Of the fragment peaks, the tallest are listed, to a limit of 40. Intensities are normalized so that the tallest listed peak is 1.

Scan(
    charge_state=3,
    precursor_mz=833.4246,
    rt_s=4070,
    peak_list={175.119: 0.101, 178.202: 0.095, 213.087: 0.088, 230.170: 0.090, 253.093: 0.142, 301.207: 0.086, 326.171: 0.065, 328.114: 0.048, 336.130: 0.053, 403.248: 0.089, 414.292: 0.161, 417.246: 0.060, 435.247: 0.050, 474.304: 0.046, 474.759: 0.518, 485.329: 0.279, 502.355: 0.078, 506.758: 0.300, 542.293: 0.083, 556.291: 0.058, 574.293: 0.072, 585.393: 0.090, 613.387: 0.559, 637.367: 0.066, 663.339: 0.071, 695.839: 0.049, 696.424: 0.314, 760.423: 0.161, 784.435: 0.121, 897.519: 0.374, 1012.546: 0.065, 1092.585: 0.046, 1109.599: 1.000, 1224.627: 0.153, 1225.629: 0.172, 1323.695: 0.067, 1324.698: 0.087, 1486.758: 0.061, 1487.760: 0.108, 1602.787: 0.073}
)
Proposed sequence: [TMT6plex]-ALAQM[Oxidation]HDYVDPDIFYSVIR - 0.99
Modifications: a TMT 6/10/11-plex tag on the N-terminus and oxidation on M5
Mass error: +0.2 ppm
Share of listed intensity explained: 77%
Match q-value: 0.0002
Protein match: Indoleamine 2,3-dioxygenase 2 (Ido2, Q8R0V5)
Residues: 217-235
Order not fixed by the main ion series: H6-D7, S16-I18
Annotation: 175.119 y1 +R, 474.304 y4 +SVI, 637.367 y5 +Y, 784.435 y6 +F, 897.519 y7 +I, 1012.546 y8 +D, 1109.599 y9 +P, 1224.627 y10 +D, 1323.695 y11 +V, 1486.758 y12 +Y, 301.207 b1 +[TMT6plex]-A, 414.292 b2 +L, 485.329 b3 +A, 613.387 b4 +Q, 760.423 b5 +M[Oxidation], 506.758 b7++ +HD, 696.424 b5-CH4SO, 585.393 a4, 213.087 internal DP, 253.093 internal HD, 326.171 internal PDI, 328.114 internal DPD, 230.170 intact tag, 1225.629 y10 M+1, 1324.698 y11 M+1, 1487.760 y12 M+1

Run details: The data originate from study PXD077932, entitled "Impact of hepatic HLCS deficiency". Taxon: Mus musculus. The sample: run type: fraction series; material: liver; genotype: Hlcs floxed; time: 24 h fasted; tmt mix: eGFP-injected control and iCre-injected Hlcs liver knockout; fraction: 4. Proteins were cut into peptides with trypsin. Tandem mass spectra were obtained on Orbitrap Fusion Lumos by means of HCD fragmentation.